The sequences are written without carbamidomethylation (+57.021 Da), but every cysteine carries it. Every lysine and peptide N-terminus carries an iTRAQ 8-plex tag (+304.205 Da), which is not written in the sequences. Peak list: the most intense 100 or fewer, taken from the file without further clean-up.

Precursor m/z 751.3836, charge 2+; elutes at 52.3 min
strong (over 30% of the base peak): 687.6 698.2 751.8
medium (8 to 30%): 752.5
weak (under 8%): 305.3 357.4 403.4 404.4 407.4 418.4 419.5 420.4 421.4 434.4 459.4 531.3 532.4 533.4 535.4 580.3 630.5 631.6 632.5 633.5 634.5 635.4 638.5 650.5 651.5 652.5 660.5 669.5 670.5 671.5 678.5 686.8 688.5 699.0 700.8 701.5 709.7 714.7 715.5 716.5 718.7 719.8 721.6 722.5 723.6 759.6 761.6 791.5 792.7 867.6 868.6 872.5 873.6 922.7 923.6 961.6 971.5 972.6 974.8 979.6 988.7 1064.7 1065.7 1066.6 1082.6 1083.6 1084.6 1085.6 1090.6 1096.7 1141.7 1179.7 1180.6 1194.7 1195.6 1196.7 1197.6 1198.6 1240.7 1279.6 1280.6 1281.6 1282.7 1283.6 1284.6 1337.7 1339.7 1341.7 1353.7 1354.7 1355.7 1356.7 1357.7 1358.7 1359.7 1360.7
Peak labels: 630.5 is y6, 1082.6 is y9 +CYE, 420.4 is b1 +D, 872.5 is b4 +CYE, 631.6 is y6 isotope, 873.6 is b4 isotope, 1083.6 is y9 isotope
What it could be:
- DCYEVLGVSR (confidence 90%)
PTMs: only the fixed ones
Monoisotopic mass: 1500.7549 Da
Intensity explained: 6%
Bond coverage: 2 of 9
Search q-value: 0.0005
Residues whose order the peaks leave open: C2-E4, V5-R10

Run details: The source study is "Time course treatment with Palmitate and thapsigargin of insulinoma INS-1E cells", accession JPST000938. Sample species: Rattus rattus. Experimental condition: material: INS-1E insulinoma cells; strain: INS-1E. Proteolytic enzyme: trypsin. Spectra were acquired by CID fragmentation; the instrument was LTQ Orbitrap Velos. Low-resolution MS/MS; allow 0.5 m/z on fragment masses.